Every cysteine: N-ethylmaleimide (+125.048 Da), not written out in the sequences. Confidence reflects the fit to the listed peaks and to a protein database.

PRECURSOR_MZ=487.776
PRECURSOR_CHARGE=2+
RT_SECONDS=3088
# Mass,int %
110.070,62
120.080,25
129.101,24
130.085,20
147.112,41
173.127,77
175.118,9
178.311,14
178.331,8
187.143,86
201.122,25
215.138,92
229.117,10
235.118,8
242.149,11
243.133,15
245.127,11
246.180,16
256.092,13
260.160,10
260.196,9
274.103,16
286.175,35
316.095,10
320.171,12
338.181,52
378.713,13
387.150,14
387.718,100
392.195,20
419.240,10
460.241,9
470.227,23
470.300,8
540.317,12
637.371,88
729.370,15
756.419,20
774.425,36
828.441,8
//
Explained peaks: 147.112 is y1 +K, 246.180 is y2 +V, 540.317 is y4 +FF, 637.371 is y5 +P, 774.425 is y6 +H, 387.718 is y6++, 201.122 is b2 +TV, 338.181 is b3 +H, 729.370 is b6 +PFF, 828.441 is b7 +V, 129.101 is y1-H2O, 130.085 is y1-NH3, 320.171 is b3-H2O, 173.127 is a2, 235.118 is int(HP), 245.127 is int(PF), 392.195 is int(PFF), 110.070 is imm(H), 120.080 is imm(F)
Best match: TVHPFFVK
Chance of being right: 0.98
Lower-ranked matches: n/a
Modified residues: none | Chemical formula: C49H71N11O10 | Intensity explained: 60% | Bonds covered: 5 of 7 | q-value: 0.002 | Cleavage: one end was not made by the enzyme | Order not shown by the fragments: T1-V2

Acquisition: Organisms in this study: Yarrowia lipolytica and Rhodotorula toruloides. Experimental condition: strain: IFO0880; material: cells; method: label-free data-dependent acquisition, Orbitrap Fusion Lumos. Digestion enzyme: trypsin. Spectra were acquired by HCD fragmentation.